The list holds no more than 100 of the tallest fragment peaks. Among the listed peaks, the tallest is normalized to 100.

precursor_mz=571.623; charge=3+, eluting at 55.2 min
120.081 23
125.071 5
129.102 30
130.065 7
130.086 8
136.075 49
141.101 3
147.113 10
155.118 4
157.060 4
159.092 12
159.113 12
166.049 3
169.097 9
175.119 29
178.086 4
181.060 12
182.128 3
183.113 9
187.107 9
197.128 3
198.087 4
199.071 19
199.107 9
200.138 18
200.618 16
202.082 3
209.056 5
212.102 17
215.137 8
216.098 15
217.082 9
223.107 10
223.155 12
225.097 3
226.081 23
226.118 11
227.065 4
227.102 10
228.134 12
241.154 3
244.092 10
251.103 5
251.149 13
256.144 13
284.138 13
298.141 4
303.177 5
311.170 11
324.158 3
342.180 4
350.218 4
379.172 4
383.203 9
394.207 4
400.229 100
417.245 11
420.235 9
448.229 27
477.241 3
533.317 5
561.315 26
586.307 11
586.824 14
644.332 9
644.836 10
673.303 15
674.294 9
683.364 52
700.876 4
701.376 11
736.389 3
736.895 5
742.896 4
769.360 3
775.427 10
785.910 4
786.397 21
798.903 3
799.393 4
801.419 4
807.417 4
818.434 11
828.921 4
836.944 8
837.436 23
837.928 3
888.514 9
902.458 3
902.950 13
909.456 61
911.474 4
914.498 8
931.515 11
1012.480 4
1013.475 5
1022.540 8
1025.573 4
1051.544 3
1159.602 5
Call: ENPNVHIPEPWPAGR (0.99)
Modified residues: none
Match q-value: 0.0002
Protein: Cytochrome b561 domain-containing protein (DPMN_083958, A0A9D3Y9S2)
Taxon: Dreissena polymorpha
Precursor neutral mass: 1711.847 Da
Labelled peaks: 400.229: y(4), 909.456: y(8), 683.364: y(6), 175.119: y(1), 448.229: internal PNVH, 561.315: internal PNVHI, 226.081: b(2)-H2O, 200.618: y(4)^2, 673.303: b(6)-H2O, 216.098: a(2), 159.092: immonium W, 226.118: internal PAG, 586.307: y(5), 311.170: internal PNV, 244.092: b(2), 674.294: b(6)-NH3, 383.203: y(4)-NH3, 1022.540: y(9), 1159.602: y(10), 1013.475: b(9)-NH3, 303.177: y(3), 227.065: b(2)-NH3, 1012.480: b(9)-H2O, 342.180: y(6)^2, 350.218: internal VHI, 477.241: internal HIPE

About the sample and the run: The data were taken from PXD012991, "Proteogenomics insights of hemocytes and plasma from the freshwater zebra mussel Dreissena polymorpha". Source species: Dreissena polymorpha. For digestion, trypsin was used. What were the spectra measured on? Q Exactive.